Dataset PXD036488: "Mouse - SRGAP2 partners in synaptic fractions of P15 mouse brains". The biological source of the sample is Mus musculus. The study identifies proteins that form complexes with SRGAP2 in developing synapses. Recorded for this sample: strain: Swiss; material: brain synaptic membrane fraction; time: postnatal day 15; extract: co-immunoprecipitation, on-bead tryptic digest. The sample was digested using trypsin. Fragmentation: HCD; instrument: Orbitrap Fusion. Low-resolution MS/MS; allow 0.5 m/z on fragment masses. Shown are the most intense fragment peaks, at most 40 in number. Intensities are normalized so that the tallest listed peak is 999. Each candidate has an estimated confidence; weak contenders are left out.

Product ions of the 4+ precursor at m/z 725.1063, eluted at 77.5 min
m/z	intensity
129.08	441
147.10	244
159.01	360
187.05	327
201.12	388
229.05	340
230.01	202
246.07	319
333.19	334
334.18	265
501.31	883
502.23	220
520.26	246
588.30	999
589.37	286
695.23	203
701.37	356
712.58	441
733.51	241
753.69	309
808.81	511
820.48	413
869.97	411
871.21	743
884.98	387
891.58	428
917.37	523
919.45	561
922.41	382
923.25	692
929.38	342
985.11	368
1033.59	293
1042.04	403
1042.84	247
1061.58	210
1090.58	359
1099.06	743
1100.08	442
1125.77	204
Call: MNDDATQQLVHRTEVVMNNLSPAWK
Est. probability: 0.99
Modified residues: none
Chemical formula: C123H197N37O40S2
Calculated monoisotopic mass: 2896.3960 Da
Precursor mass error: +0.0 ppm
Bonds covered: 14 of 24
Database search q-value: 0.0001
Species: Mus musculus
Measured neutral mass: 2896.396 Da
Marked peaks: 147.10 y1, 333.19 y2, 501.31 y4, 588.30 y5, 701.37 y6, 929.38 y8, 891.58 y15++, 1061.58 y18++, 1125.77 y19++, 884.98 y23+++, 246.07 b2, 820.48 b14++, 869.97 b15++, 919.45 b16++, 985.11 b17++, 1042.04 b18++, 695.23 b18+++, 1099.06 b19++, 129.08 y1-H2O, 159.01 imm. W, 502.23 y4 iso1, 589.37 y5 iso1